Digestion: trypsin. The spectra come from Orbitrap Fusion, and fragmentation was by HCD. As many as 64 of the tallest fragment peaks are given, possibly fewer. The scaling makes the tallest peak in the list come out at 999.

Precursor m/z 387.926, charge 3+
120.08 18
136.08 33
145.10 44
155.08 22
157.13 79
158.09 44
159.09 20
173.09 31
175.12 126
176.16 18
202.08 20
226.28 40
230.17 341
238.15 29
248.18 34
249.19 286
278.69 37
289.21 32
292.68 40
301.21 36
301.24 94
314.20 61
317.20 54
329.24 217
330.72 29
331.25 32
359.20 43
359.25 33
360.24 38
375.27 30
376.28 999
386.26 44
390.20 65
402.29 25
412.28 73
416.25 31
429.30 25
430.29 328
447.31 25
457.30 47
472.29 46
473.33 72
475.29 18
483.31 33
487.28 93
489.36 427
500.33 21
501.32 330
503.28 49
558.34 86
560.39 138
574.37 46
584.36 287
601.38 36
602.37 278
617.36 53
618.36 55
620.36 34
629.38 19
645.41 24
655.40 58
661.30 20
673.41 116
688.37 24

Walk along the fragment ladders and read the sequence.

Precursor m/z 387.926 at 3+ works out to 1160.756 Da neutral mass.

Stepping through the y ions from the C-terminus, beginning from water plus a proton (19.018):
y1 376.28: +357.26 = K(+229.16)
y2 489.36: +113.08 = L/I
y3 560.39: +71.03 = A
Delta (MH+ - last y): 601.37 = a gap, left open

b series from the N-terminal end, starting value H+ (1.007):
b1 329.24: +328.23 = V with the terminal +229.16
b2 430.29: +101.05 = T
b3 501.32: +71.03 = A
b4 602.37: +101.05 = T
b5 673.41: +71.04 = A
Between the last b ion and the whole peptide (MH+ - H2O): 470.34 = a mass that would fit K(+229.16) + L/I

It matches [+229.1629]-VTATALK[+229.1629], which is 1160.753 Da by calculation. The masses do not tell L from I, so that choice is not read from the ladders.

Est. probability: 0.99
Fragment matches: y1 = 376.28; y2 = 489.36; tag ion = 230.17; b3 = 501.32; b2 = 430.29; b4-H2O = 584.36; b4 = 602.37; b1 = 329.24; y3 = 560.39; b5 = 673.41; a1 = 301.24; b2-H2O = 412.28; a3 = 473.33; b5-H2O = 655.40; a4 = 574.37; internal TA-CO = 145.10; y1-NH3 = 359.25; b3-H2O = 483.31; internal TA = 173.09; a2 = 402.29; a5 = 645.41; internal TA-H2O = 155.08